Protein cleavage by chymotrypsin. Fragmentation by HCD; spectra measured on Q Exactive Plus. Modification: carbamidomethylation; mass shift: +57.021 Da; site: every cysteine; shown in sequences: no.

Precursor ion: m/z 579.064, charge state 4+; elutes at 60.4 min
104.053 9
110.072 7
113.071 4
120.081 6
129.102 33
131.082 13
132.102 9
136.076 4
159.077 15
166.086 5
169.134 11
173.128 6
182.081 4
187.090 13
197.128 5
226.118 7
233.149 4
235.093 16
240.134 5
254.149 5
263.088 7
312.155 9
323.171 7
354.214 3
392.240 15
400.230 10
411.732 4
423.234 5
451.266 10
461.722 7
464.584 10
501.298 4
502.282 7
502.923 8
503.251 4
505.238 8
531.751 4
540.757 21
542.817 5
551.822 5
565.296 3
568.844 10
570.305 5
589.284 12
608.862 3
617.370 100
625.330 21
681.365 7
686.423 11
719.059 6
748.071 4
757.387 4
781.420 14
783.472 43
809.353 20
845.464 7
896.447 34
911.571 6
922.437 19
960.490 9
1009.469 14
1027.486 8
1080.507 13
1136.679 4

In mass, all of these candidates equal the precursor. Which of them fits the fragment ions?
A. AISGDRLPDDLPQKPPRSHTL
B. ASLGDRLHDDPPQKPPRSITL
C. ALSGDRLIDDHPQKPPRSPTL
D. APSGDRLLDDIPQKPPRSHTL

B.

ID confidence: firm, 99%
Peak assignments: 110.072 (immonium H); 131.082 (a2); 132.102 (y1); 159.077 (b2); 226.118 (int(PQ)); 233.149 (y2); 254.149 (b3-H2O); 323.171 (int(PPQ)); 354.214 (int(PQK)); 392.240 (y7++); 451.266 (int(PPQK)); 531.751 (b10-H2O++); 540.757 (b10++); 568.844 (y10++); 589.284 (b11++); 608.862 (y11-NH3++); 617.370 (y11++); 681.365 (y18+++); 686.423 (y6); 719.059 (y19+++); 748.071 (y20+++); 783.472 (y7); 911.571 (y8); 1080.507 (b10); 1136.679 (y10)